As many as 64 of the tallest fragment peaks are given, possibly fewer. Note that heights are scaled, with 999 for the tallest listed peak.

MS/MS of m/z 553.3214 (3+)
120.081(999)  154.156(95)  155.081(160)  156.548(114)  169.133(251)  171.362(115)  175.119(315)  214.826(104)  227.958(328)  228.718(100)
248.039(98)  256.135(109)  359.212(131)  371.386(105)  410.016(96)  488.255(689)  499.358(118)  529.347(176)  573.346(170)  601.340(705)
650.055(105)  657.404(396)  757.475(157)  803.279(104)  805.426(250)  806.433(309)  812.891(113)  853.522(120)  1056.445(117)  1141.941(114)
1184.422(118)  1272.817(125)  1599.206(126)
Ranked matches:
1) [TMT6plex]-EEIFGPVQQLIR (confidence 99%)
Mods: a TMT 6/10/11-plex tag on the N-terminus | Monoisotopic mass: 1656.9402 Da | Error: +1.3 ppm | Precursor neutral mass: 1656.942 Da
Interpreted peaks:
- F immonium, 120.081
- b3, 601.340
- b2, 488.255
- y5, 657.404
- y1, 175.119
- b5, 805.426
- y4, 529.347
- a3, 573.346
- internal GP, 155.081
- b1, 359.212
- y7, 853.522

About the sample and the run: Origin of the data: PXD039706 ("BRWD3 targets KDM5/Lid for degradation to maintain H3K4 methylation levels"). Taxon: Drosophila melanogaster. Proteins were cut into peptides with trypsin. How were the spectra acquired? On Orbitrap Fusion, using HCD.